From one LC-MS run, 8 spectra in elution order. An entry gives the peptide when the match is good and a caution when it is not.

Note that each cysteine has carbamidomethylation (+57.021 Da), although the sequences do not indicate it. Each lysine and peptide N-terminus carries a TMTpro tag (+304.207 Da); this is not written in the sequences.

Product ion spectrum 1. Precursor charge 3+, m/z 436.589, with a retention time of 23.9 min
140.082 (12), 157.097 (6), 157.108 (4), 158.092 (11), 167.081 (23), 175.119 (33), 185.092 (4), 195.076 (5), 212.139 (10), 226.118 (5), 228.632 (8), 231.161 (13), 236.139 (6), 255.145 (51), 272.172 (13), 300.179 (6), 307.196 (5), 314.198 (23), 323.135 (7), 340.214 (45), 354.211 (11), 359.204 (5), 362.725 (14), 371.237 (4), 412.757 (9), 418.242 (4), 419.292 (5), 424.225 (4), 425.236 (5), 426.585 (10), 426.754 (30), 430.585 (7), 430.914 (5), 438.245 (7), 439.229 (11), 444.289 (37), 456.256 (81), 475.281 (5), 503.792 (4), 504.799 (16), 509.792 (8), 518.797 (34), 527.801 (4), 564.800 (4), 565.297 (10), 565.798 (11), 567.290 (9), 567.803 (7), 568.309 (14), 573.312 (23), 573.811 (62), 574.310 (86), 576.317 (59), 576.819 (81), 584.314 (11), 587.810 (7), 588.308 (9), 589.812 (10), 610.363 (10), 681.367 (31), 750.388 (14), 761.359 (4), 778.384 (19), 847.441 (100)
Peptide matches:
- RPS(-18.01)PQPSPR	0.90
Matched peaks:
- y8, 847.441
- y4, 456.256
- y2-NH3, 255.145
- b7^2+, 518.797
- y1, 175.119
- y6, 681.367
- b5^2+, 426.754
- b3^2+, 314.198
- PS(-18.01) internal, 167.081
- b4^2+, 362.725
- y7, 750.388
- y2, 272.172
- b1^2+, 231.161
- y4-NH3, 439.229
- y1-NH3, 158.092
- b4-NH3^2+, 354.211
- y5, 584.314
- b3-NH3, 610.363
- y5-NH3, 567.290
- b7-H2O^2+, 509.792
- y4^2+, 228.632
- y4-H2O, 438.245
- parent-H2O^3+, 430.585
- PS-CO internal, 157.097
- b6^2+, 475.281
- PQ internal, 226.118
- y3, 359.204
- parent-NH3^3+, 430.914
- y1-H2O, 157.108
- b5-NH3^2+, 418.242
- y8^2+, 424.225
- PS internal, 185.092

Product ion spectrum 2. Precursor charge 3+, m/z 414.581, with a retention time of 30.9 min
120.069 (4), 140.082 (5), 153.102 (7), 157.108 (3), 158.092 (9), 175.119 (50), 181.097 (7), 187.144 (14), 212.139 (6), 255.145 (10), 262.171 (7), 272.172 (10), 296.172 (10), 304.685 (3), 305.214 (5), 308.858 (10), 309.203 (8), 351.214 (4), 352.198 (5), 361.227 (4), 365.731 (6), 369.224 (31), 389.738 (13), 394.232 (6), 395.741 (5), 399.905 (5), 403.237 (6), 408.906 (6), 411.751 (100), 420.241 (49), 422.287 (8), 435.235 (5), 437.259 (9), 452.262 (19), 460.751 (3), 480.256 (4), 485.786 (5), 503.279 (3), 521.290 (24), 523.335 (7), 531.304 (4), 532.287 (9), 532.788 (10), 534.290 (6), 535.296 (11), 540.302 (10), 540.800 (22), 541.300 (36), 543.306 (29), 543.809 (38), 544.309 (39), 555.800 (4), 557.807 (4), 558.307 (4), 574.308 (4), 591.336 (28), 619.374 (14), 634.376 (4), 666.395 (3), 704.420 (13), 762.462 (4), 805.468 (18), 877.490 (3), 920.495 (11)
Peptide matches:
- DTLRT(-18.01)PPR	0.90
Matched peaks:
- y7^2+, 411.751
- y1, 175.119
- b1, 420.241
- y3, 369.224
- y5-NH3, 591.336
- b2, 521.290
- y4, 452.262
- y7-NH3, 805.468
- y6-NH3, 704.420
- y5-NH3^2+, 296.172
- y2-NH3, 255.145
- y2, 272.172
- y1-NH3, 158.092
- b5^2+, 437.259
- T(-18.01)P-CO internal, 153.102
- T(-18.01)P internal, 181.097
- parent-NH3^3+, 408.906
- y7-NH3^2+, 403.237
- b6^2+, 485.786
- tag ion, 305.214
- b4^2+, 395.741
- y4-NH3, 435.235
- y3-NH3, 352.198
- y6^2+, 361.227
- y3-H2O, 351.214
- b3, 634.376
- y1-H2O, 157.108
- b2-H2O, 503.279
- y5^2+, 304.685

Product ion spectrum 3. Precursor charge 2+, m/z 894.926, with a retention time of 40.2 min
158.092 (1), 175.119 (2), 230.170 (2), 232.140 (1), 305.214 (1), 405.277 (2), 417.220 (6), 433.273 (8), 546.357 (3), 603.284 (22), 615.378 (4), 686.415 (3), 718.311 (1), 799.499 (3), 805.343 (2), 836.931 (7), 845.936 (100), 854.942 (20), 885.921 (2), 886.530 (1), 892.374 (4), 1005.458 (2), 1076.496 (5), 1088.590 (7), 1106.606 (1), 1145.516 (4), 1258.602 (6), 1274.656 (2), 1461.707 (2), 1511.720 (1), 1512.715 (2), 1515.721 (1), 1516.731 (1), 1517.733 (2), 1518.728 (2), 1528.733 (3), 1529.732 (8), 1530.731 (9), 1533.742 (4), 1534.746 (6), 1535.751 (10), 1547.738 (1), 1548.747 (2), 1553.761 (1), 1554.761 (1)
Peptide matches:
- QLS(+79.97)ALSSDGEGQGR	0.99
Matched peaks:
- parent-H3PO4^2+, 845.936
- y6, 603.284
- b1, 433.273
- b8-H3PO4, 1088.590
- y13-H3PO4, 1258.602
- y4, 417.220
- y11, 1076.496
- y12-H3PO4, 1145.516
- y9, 892.374
- b3-H3PO4, 615.378
- b2, 546.357
- b4-H3PO4, 686.415
- b5-H3PO4, 799.499
- y10, 1005.458
- y1, 175.119
- a1, 405.277
- b10-H3PO4, 1274.656
- parent-H2O^2+, 885.921
- y8, 805.343
- tag ion, 305.214
- y7, 718.311
- y2, 232.140
- b6-H3PO4, 886.530
- y1-NH3, 158.092

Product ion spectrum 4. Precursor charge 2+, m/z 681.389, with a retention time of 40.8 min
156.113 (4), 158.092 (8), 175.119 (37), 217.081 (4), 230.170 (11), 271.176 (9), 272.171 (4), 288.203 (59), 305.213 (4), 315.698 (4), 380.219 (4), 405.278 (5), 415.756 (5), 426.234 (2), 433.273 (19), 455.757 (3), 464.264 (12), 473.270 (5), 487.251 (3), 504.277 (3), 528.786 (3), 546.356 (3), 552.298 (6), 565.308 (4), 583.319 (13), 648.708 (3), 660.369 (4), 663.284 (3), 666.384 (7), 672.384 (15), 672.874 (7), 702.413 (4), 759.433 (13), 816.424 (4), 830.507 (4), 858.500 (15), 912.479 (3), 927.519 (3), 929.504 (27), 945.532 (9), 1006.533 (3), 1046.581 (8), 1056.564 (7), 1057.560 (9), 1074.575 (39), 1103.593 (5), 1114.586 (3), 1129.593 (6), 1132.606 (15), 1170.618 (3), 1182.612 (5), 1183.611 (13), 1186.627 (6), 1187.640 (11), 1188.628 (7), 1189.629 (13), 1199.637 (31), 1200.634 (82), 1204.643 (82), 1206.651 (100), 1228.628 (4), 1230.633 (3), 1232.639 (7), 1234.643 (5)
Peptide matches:
- QLS(-18.01)SGVSEIR	0.45
- QLSS(-18.01)GVSEIR	0.45
Matched peaks under the best match:
- y2, 288.203
- b8, 1074.575
- y1, 175.119
- y9, 929.504
- b1, 433.273
- parent-H2O^2+, 672.384
- b6, 858.500
- b5, 759.433
- y2-NH3, 271.176
- b7, 945.532
- y1-NH3, 158.092
- a8, 1046.581
- b8-H2O, 1056.564
- parent-NH3^2+, 672.874
- a1, 405.278
- y8, 816.424
- b4, 702.413
- tag ion, 305.213
- y6, 660.369
- a6, 830.507
- b7-H2O, 927.519
- y4, 504.277
- y9-NH3, 912.479
- y4-NH3, 487.251
- b2, 546.356

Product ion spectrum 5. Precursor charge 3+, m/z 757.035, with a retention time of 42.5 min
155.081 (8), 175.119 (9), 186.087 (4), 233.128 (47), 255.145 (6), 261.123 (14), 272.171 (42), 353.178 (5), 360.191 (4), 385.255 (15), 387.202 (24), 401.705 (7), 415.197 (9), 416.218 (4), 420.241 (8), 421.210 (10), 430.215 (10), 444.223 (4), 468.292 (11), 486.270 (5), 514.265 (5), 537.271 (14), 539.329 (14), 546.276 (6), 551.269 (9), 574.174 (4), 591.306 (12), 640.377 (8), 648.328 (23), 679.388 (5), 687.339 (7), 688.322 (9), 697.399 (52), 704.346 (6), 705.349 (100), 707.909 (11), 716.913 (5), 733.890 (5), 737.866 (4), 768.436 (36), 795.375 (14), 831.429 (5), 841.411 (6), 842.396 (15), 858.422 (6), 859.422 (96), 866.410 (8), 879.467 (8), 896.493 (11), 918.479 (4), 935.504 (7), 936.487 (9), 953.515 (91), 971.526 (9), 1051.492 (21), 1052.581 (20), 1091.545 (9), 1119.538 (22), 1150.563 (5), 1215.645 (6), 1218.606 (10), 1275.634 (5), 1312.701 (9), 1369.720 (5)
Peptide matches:
- N(+0.98)GNGGPGPYVGQAGT(+79.97)ATLPR	0.65
- NGN(+0.98)GGPGPYVGQAGT(+79.97)ATLPR	0.25
Matched peaks under the best match:
- b5, 705.349
- b7, 859.422
- y10-H3PO4, 953.515
- y7-H3PO4, 697.399
- PY-CO internal, 233.128
- y2, 272.171
- y8-H3PO4, 768.436
- b4, 648.328
- b9, 1119.538
- y10, 1051.492
- y11-H3PO4, 1052.581
- y3, 385.255
- b7-NH3, 842.396
- PY internal, 261.123
- y5-H2O, 539.329
- y7, 795.375
- b3, 591.306
- y4-H2O, 468.292
- y9-H3PO4, 896.493
- b10, 1218.606
- a9, 1091.545
- y1, 175.119
- PGPY internal, 415.197
- b5-NH3, 688.322
- y13-H3PO4, 1312.701
- GP internal, 155.081
- y8, 866.410
- y6-H3PO4, 640.377
- b1, 420.241
- b5-H2O, 687.339
- y12-H3PO4, 1215.645
- b7-H2O, 841.411
- y2-NH3, 255.145
- b11, 1275.634
- a7, 831.429
- y11, 1150.563
- y15-H3PO4^2+, 733.890
- PGPYV internal, 514.265
- y14-H3PO4, 1369.720
- PYV internal, 360.191
- GQ internal, 186.087

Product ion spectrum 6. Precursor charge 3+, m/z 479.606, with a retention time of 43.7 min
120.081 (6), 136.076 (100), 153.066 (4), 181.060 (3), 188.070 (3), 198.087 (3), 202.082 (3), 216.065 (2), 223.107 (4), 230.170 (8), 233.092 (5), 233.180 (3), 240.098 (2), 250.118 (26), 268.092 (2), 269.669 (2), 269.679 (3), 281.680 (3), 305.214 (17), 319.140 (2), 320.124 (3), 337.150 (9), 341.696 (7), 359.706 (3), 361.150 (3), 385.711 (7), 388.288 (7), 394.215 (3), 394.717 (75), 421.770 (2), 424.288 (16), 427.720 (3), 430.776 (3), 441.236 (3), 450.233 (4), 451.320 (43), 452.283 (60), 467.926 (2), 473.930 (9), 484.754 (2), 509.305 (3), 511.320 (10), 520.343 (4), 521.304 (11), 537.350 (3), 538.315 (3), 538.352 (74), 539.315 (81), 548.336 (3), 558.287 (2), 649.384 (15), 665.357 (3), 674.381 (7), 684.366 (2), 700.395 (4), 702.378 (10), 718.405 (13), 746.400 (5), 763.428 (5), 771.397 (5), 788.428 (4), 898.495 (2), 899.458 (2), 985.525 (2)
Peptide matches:
- FSYS(-18.01)QSK	0.90
Matched peaks:
- imm(Y), 136.076
- b2, 539.315
- y2, 538.352
- b1, 452.283
- y1, 451.320
- tag ion, 305.214
- a1, 424.288
- y3-NH3, 649.384
- y4-NH3, 718.405
- b2-H2O, 521.304
- a2, 511.320
- b3, 702.378
- parent-NH3^3+, 473.930
- a3, 674.381
- imm(F), 120.081
- b4, 771.397
- YS(-18.01) internal, 233.092
- y2-H2O, 520.343
- YS(-18.01)Q internal, 361.150
- y2^2+, 269.679
- y4-NH3^2+, 359.706
- y5-NH3^2+, 441.236
- S(-18.01)Q internal, 198.087
- SYS(-18.01) internal, 320.124
- y5, 898.495
- y6, 985.525
- b3-H2O, 684.366
- b5, 899.458
- y6-NH3^2+, 484.754

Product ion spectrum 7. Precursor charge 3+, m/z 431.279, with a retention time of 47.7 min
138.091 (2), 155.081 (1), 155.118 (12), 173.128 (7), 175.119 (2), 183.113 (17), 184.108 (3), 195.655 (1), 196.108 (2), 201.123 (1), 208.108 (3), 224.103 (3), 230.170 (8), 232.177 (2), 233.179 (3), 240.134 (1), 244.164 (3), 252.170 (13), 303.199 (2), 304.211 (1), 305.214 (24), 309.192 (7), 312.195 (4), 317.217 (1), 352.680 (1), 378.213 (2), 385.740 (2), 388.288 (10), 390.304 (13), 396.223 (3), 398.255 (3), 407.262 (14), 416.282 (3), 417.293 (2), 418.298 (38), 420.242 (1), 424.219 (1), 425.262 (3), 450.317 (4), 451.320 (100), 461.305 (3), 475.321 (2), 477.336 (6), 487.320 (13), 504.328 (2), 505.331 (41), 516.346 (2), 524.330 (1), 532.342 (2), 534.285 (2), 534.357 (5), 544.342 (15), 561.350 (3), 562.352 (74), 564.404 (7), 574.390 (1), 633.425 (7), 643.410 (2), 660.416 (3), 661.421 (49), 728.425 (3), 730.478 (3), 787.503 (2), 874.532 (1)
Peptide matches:
- LSGPS(-18.01)LK	0.90
Matched peaks:
- y1, 451.320
- b3, 562.352
- b2, 505.331
- b1, 418.298
- tag ion, 305.214
- S(-18.01)L internal, 183.113
- b3-H2O, 544.342
- a1, 390.304
- b2-H2O, 487.320
- S(-18.01)L-CO internal, 155.118
- y2, 564.404
- y3, 633.425
- a2, 477.336
- a3, 534.357
- GPS(-18.01) internal, 224.103
- y4^3+, 244.164
- y4, 730.478
- b5, 728.425
- y5-NH3^2+, 385.740
- y5, 787.503
- y3^2+, 317.217
- y6, 874.532
- GP internal, 155.081

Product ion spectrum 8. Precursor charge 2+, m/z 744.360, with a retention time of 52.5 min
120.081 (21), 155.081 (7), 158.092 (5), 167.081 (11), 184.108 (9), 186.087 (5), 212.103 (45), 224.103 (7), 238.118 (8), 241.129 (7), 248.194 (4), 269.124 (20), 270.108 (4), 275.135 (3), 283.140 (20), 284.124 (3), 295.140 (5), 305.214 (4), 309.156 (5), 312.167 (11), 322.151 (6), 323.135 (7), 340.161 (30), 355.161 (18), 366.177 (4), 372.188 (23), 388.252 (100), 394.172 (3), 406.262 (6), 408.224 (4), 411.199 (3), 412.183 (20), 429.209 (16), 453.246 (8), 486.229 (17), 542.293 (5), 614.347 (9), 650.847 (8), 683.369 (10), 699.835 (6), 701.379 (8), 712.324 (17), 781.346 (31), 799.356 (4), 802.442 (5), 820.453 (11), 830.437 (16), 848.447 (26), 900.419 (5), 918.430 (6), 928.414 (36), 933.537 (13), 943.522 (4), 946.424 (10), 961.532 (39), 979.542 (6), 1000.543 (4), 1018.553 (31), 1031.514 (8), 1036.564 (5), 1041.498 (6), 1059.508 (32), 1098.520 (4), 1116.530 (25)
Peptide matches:
- T(+79.97)PESFLGPNAA	0.99
Matched peaks:
- PN internal, 212.103
- b6-H3PO4, 961.532
- b5-H2O, 928.414
- b6, 1059.508
- b7-H3PO4, 1018.553
- b4-H2O, 781.346
- GPNA internal, 340.161
- b5-H3PO4, 848.447
- b7, 1116.530
- y4, 372.188
- imm(F), 120.081
- GPN internal, 269.124
- PNA internal, 283.140
- y5-NH3, 412.183
- y4-NH3, 355.161
- b3, 712.324
- b1, 486.229
- y5, 429.209
- b5, 946.424
- PN-CO internal, 184.108
- b3-H3PO4, 614.347
- b4-H3PO4, 701.379
- a6, 1031.514
- GP internal, 155.081
- b6-H2O, 1041.498
- a5, 918.430
- NA internal, 186.087
- y6, 542.293
- NA-CO internal, 158.092
- b7-H2O, 1098.520
- b4, 799.356
- tag ion, 305.214
- y3, 275.135

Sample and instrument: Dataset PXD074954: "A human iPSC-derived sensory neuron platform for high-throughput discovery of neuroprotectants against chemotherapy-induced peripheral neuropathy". Sample: Homo sapiens. The study builds a human iPSC-derived sensory neuron model of paclitaxel-induced axon degeneration and screens kinase inhibitors for neuroprotection, identifying STE20 kinases (MAP4K4, MINK1, TNIK) as targets. This dataset holds the 24 high-pH reversed-phase fractions of one TMTpro 18plex phosphoproteome multiplex, in which the compared conditions are mixed within each run. Sample details: run type: fraction series; extract: Fe-NTA phosphopeptide enrichment; fraction: 21. Proteolysis was carried out with trypsin. Instrument: Orbitrap Ascend (fragmentation by HCD).